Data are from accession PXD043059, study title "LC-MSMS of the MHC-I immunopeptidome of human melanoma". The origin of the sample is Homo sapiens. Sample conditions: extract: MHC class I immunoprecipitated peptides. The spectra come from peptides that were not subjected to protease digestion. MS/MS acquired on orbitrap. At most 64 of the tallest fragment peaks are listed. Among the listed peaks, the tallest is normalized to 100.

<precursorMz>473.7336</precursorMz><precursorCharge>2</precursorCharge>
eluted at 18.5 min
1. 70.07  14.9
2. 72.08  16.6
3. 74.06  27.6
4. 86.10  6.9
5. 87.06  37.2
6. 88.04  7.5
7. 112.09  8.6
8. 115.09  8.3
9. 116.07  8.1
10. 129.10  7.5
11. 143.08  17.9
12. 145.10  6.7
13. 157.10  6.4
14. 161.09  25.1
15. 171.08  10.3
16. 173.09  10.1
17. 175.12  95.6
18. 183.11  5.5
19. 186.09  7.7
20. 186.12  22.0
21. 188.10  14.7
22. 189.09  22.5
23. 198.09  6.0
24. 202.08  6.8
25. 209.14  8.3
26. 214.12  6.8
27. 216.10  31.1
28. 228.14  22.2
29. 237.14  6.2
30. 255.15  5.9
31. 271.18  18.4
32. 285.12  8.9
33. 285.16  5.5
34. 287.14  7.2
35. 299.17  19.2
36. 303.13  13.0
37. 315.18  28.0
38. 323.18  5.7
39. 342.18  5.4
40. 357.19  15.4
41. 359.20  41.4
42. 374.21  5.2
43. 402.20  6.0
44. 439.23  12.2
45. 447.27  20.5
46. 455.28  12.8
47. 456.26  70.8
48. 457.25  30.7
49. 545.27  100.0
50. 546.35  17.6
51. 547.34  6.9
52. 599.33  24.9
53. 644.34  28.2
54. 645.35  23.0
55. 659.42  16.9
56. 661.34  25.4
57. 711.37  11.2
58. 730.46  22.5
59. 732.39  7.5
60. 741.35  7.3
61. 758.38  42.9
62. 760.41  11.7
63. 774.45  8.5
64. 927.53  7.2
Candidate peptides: {"TSNVADSPR": "99%"}
Mods: none
Intensity explained: 48%
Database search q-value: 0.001
From protein: Translocating chain-associated membrane protein 1 (TRAM1, Q15629)
Residues: 359-367
Species: Homo sapiens
Measured neutral mass: 945.453 Da
Residues the ladder does not order: T1-S2, A5-D6, S7-P8
Ions assigned: 70.07 (imm. P); 72.08 (imm. V); 74.06 (a1); 87.06 (imm. N); 88.04 (imm. D); 112.09 (imm. R-17); 161.09 (a2); 171.08 (b2-18); 175.12 (y1); 186.12 (int(NV-28)); 189.09 (b2); 202.08 (int(SN)); 214.12 (int(NV)); 255.15 (y2-17); 285.12 (b3-18); 285.16 (int(NVA)); 303.13 (b3); 342.18 (y3-17); 359.20 (y3); 402.20 (b4); 545.27 (y5); 644.34 (y6); 741.35 (y7-17); 758.38 (y7)